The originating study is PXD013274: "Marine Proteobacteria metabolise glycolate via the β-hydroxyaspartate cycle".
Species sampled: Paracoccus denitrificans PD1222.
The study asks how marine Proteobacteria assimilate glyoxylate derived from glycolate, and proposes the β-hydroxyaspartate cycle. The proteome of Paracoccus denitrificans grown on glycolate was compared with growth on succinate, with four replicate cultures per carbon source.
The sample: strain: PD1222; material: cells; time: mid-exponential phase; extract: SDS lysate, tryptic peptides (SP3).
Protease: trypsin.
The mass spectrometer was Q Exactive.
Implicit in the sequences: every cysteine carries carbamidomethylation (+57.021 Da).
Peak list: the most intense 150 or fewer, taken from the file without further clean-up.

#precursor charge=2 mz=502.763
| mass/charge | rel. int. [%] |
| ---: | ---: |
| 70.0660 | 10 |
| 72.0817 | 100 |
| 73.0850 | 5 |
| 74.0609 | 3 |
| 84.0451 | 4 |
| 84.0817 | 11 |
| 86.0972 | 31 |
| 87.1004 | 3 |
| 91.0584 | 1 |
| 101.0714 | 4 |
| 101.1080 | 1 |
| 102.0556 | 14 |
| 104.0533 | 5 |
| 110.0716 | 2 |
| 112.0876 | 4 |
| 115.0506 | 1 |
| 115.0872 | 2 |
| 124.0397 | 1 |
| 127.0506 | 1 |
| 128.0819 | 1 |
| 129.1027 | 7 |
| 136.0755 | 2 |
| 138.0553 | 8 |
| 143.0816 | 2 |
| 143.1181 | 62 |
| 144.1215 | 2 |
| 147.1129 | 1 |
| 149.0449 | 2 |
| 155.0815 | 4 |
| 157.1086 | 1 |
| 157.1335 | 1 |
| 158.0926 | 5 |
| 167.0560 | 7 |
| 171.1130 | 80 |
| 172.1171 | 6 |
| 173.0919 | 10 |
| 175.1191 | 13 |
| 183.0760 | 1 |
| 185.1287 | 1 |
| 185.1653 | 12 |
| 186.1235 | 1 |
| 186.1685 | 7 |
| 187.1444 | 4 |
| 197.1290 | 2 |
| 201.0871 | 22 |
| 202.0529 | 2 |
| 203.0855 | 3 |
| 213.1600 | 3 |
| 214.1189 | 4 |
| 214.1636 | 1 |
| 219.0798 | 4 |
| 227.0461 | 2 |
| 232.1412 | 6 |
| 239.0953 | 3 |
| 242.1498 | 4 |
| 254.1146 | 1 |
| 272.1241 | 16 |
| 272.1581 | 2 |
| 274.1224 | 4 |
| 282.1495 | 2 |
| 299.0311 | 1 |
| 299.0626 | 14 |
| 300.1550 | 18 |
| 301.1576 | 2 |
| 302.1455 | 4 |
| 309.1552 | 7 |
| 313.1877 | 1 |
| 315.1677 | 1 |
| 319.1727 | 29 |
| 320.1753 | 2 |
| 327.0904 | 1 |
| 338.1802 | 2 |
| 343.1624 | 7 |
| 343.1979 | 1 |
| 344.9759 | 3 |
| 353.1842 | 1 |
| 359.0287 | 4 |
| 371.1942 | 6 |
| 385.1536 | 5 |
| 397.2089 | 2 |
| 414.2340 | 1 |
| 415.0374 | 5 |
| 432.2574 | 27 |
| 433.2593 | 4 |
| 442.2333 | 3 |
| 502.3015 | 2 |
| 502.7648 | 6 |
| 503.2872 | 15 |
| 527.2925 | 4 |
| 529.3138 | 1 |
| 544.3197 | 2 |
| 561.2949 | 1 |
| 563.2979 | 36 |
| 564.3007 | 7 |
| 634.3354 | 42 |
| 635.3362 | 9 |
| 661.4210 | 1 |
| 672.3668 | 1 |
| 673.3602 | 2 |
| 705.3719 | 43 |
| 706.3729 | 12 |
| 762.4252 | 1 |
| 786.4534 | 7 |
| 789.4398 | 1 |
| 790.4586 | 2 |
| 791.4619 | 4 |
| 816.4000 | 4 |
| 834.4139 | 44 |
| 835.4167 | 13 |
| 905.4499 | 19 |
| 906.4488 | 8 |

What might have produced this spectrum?
VAEAAMISGR
Est. probability: 0.99

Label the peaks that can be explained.
72.0817 -> Imm-V, 171.1130 -> b2, 143.1181 -> a2, 834.4139 -> y8, 705.3719 -> y7, 634.3354 -> y6, 563.2979 -> y5, 86.0972 -> Imm-L/I, 319.1727 -> y3, 432.2574 -> y4, 201.0871 -> int(AE), 905.4499 -> y9, 300.1550 -> b3, 272.1241 -> int(AEA), 102.0556 -> Imm-E, 835.4167 -> y8 13C, 175.1191 -> y1, 706.3729 -> y7 13C, 173.0919 -> int(AE-CO), 635.3362 -> y6 13C, 906.4488 -> y9 13C, 309.1552 -> y6-NH3^2, 343.1624 -> int(AEAA), 564.3007 -> y5 13C, 371.1942 -> b4, 232.1412 -> y2, 502.7648 -> prec^2, 172.1171 -> b2 13C, 73.0850 -> Imm-V 13C, 104.0533 -> Imm-M, 158.0926 -> y1-NH3, 816.4000 -> y8-H2O, 112.0876 -> Imm-R-NH3, 302.1455 -> y3-NH3, 274.1224 -> int(AAM), 433.2593 -> y4 13C, 84.0451 -> Imm-E-H2O, 87.1004 -> Imm-L/I 13C, 203.0855 -> int(AM), 442.2333 -> b5, 282.1495 -> y5^2, 144.1215 -> a2 13C, 115.0872 -> int(AA-CO), 301.1576 -> b3 13C, 320.1753 -> y3 13C, 272.1581 -> a3, 143.0816 -> int(AA), 254.1146 -> int(AEA-H2O), 414.2340 -> a5, 157.1086 -> y1-H2O, 183.0760 -> int(AE-H2O), 343.1979 -> a4

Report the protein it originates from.
Putative hydro-lyase Pden_0321 (Pden_0321, A1AYU1), residues 174 to 183.